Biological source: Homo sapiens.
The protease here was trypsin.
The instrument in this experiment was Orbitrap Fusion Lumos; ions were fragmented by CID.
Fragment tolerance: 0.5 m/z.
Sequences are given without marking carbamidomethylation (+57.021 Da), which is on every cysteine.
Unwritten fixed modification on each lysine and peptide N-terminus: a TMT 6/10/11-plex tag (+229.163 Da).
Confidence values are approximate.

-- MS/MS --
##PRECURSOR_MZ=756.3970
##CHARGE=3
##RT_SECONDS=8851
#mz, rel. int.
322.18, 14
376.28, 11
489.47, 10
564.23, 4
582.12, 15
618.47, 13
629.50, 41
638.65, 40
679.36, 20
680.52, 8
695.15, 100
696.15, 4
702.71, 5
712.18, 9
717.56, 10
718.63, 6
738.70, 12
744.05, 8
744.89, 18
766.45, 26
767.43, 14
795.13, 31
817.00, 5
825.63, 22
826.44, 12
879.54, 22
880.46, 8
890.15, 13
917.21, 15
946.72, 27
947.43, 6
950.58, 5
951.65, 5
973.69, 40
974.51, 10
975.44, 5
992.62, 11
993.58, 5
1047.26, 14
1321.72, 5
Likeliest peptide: ANEAM(+15.99)AIDTLLISDELFR [very strong, 99%]
PTMs: oxidation on M5 | Molecular formula: C96[13C]4H164N23[15N]O33S | Monoisotopic mass: 2266.1718 Da | Mass error: -1.2 ppm | Cleavages seen: 9 of 17 | Observed mass: 2266.169 Da
Fragment annotation:
| m/z | ion |
|---|---|
| 322.18 | y2 |
| 582.12 | b9²⁺ |
| 629.50 | b10-H2O²⁺ |
| 638.65 | b10²⁺ |
| 679.36 | y5 |
| 680.52 | y5 iso1 |
| 695.15 | b11²⁺ |
| 766.45 | y6 |
| 767.43 | y6 iso1 |
| 795.13 | b13²⁺ |
| 879.54 | y7 |
| 880.46 | y7 iso1 |
| 917.21 | b15²⁺ |
| 973.69 | b16²⁺ |
| 992.62 | y8 |
| 993.58 | y8 iso1 |
| 1047.26 | b17²⁺ |
| 1321.72 | y11 |